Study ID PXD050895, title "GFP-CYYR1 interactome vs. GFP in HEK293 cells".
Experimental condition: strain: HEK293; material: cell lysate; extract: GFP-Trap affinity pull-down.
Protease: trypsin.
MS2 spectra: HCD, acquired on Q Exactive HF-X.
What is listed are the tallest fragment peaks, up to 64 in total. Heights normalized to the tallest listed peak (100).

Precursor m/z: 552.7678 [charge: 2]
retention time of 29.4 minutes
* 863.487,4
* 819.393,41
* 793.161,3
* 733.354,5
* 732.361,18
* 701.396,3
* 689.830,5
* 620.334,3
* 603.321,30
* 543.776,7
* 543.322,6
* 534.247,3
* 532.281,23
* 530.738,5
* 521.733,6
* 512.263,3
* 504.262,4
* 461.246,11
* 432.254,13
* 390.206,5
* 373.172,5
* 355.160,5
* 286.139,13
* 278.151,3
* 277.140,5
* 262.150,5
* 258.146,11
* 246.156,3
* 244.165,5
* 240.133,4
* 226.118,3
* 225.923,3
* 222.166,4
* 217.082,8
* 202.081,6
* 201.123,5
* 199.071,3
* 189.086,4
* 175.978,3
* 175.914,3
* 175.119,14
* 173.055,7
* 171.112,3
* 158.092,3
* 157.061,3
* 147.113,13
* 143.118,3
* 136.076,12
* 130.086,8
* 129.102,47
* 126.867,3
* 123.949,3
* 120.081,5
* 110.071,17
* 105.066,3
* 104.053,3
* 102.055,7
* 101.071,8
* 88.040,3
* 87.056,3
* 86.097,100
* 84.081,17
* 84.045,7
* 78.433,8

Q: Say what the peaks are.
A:
175.119: y1 +R
262.150: y2 +S
390.206: y3 +Q
461.246: y4 +A
532.281: y5 +A
603.321: y6 +A
732.361: y7 +E
819.393: y8 +S
173.055: b2 +DG
286.139: b3 +L
373.172: b4 +S
158.092: y1-NH3
355.160: b4-H2O
88.040: a1
258.146: a3
143.118: GL-CO internal
171.112: GL internal
189.086: SE-CO internal
199.071: SE-H2O internal
201.123: LS internal
217.082: SE internal
84.045: imm E-H2O
86.097: imm L/I
101.071: imm Q
102.055: imm E

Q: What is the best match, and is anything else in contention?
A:
1. DGLSEAAAQSR, 99%

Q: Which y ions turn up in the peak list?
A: y1, y2, y3, y4, y5, y6, y7 and y8.